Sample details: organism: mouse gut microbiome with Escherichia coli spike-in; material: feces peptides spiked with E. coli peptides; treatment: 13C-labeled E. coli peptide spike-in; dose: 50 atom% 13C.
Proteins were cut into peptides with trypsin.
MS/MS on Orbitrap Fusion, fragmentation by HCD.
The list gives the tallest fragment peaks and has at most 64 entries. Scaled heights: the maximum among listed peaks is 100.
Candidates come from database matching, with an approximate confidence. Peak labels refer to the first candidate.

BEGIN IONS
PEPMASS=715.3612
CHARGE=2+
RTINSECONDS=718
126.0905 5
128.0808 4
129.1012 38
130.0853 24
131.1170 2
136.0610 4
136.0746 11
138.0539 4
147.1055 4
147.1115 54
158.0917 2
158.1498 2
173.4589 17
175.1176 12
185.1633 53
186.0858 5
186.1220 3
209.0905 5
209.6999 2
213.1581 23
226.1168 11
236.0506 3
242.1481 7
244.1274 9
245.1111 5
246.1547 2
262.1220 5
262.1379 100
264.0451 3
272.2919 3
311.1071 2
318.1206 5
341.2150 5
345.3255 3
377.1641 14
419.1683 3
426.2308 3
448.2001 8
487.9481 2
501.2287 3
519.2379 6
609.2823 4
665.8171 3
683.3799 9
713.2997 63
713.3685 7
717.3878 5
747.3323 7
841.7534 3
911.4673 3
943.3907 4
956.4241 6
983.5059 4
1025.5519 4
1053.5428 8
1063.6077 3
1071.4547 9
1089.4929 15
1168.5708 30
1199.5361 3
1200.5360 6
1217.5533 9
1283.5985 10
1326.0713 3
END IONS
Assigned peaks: [(147.1115, "y1 +K"), (262.1379, "y2 +N[+0.9840]"), (377.1641, "y3 +D"), (448.2001, "y4 +A"), (519.2379, "y5 +A"), (747.3323, "y7 +PM"), (1089.4929, "y10 +GER"), (1217.5533, "y11 +Q"), (609.2823, "y11²⁺"), (665.8171, "y12²⁺ +L"), (213.1581, "b2 +VL"), (341.2150, "b3 +Q"), (683.3799, "b6 +GER"), (911.4673, "b8 +PM"), (1053.5428, "b10 +AA"), (1168.5708, "b11 +D"), (1283.5985, "b12 +N[+0.9840]"), (129.1012, "y1-H2O"), (130.0853, "y1-NH3"), (244.1274, "y2-H2O"), (245.1111, "y2-NH3"), (501.2287, "y5-H2O"), (1199.5361, "y11-H2O"), (1200.5360, "y11-NH3"), (185.1633, "a2"), (1025.5519, "a10"), (158.0917, "internal QG-CO"), (186.0858, "internal QG"), (242.1481, "internal LQ")]
Candidates, best first:
* VLQGERPMAADN[+0.9840]K	0.99
Formula: C59H100N18O21S | Monoisotopic mass: 1428.7031 Da | Precursor error: +3.3 ppm | Share of listed intensity explained: 67% | Bonds covered: 9 of 12 | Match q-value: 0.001 | Order not shown by the fragments: G4-R6, P7-M8